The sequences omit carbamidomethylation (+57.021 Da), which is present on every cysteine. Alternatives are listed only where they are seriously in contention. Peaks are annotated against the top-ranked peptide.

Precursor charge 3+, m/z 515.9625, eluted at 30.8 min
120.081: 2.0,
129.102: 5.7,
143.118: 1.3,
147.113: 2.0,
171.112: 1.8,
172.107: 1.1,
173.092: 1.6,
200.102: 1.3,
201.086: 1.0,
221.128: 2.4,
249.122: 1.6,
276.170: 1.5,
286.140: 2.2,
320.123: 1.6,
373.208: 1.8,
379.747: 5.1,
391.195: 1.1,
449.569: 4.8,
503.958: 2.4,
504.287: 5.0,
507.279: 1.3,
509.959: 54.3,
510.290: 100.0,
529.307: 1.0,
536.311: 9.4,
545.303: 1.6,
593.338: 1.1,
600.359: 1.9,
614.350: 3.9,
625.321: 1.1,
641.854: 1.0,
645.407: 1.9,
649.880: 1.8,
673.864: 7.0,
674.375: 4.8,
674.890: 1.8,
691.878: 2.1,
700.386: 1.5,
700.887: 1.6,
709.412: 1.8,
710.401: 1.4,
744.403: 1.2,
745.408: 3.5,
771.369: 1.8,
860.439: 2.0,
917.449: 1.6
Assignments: 147.113 y1 +K | 645.407 y5 | 379.747 y6(2+) +I | 536.311 y9(2+) +PTD | 600.359 y10(2+) +K | 709.412 y12(2+) +AF | 200.102 b2 +QA | 700.386 b12(2+) | 129.102 y1-H2O | 771.369 b7-NH3 | 691.878 b12-NH3(2+) | 172.107 a2 | 509.959 p-H2O(3+) | 510.290 p-NH3(3+) | 276.170 int FK | 120.081 F immonium | 700.887 b12(2+) iso1
Match: QAFKPTDILRTQK
Confidence in the match: near certain
Next best: nothing close
Mods: none
Formula: C69H116N20O20
Explained intensity: 75%

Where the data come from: Conditions of this sample: run type: standard. Method used for fragmentation: HCD. Source: synthetic peptides.